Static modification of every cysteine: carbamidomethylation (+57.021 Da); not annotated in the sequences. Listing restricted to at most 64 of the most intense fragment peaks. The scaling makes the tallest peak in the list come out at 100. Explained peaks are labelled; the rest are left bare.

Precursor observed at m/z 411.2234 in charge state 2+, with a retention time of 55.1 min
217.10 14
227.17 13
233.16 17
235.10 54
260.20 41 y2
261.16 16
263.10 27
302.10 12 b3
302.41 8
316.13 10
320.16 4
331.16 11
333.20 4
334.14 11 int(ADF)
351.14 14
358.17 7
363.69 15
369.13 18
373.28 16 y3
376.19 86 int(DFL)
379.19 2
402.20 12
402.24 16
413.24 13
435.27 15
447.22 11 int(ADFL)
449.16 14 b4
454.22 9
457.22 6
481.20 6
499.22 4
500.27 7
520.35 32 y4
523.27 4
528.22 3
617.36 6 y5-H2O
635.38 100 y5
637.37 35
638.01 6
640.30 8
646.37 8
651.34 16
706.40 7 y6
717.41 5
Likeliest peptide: DADFLLK
How sure: confident
Modified residues: none | Calculated monoisotopic mass: 820.4331 Da | Share of listed intensity explained: 45% | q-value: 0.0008 | Residues the ladder does not order: L6-K7

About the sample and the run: The sample under study is from Flavobacterium johnsoniae. Cleaved with trypsin. The mass spectrometer was timsTOF Pro.